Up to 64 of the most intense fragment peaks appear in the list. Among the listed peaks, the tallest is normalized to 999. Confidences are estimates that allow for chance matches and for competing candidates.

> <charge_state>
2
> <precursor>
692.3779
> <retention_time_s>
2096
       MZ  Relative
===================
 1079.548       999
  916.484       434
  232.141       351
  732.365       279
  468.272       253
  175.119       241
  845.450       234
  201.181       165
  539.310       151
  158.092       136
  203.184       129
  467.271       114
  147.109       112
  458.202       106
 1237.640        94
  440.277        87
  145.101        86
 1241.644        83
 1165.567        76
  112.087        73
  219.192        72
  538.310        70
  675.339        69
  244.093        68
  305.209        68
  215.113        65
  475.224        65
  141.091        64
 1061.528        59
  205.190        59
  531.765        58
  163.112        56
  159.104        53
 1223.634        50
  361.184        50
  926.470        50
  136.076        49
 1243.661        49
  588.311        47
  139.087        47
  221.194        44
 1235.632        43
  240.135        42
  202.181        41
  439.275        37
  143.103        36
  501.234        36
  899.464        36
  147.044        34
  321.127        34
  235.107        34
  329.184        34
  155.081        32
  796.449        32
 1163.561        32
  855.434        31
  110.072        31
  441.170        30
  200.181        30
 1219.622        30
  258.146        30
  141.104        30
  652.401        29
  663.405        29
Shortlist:
#1 (+304.21)-YAIGSLNEGR, firm, 99%
Mods: an iTRAQ 8-plex tag on the N-terminus | Elemental formula: C53[13C]7H98N17[15N]O19 | Error: -3.5 ppm | Intensity explained: 48% | Bond coverage: 9 of 9 | Precursor neutral mass: 1382.741 Da | Residues whose order the peaks leave open: none
Peak assignments: 175.119 = y1 +R; 232.141 = y2 +G; 361.184 = y3 +E; 475.224 = y4 +N; 588.311 = y5 +L; 675.339 = y6 +S; 732.365 = y7 +G; 845.450 = y8 +I; 916.484 = y9 +A; 468.272 = b1 +(+304.21)-Y; 539.310 = b2 +A; 652.401 = b3 +I; 796.449 = b5 +GS; 158.092 = y1-NH3; 215.113 = y2-NH3; 458.202 = y4-NH3; 899.464 = y9-NH3; 440.277 = a1; 240.135 = internal IGS-H2O; 244.093 = internal NE; 258.146 = internal IGS; 329.184 = internal AIGS; 112.087 = imm. R-NH3; 136.076 = imm. Y

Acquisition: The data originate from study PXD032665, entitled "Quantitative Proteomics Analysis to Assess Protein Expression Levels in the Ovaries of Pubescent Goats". Source species: Capra hircus. Conditions of this sample: strain: Anhui white goat; material: ovary; itraq mix: prepubertal and pubertal ovaries. The proteins had been digested by trypsin. Note that the instrument was Q Exactive HF.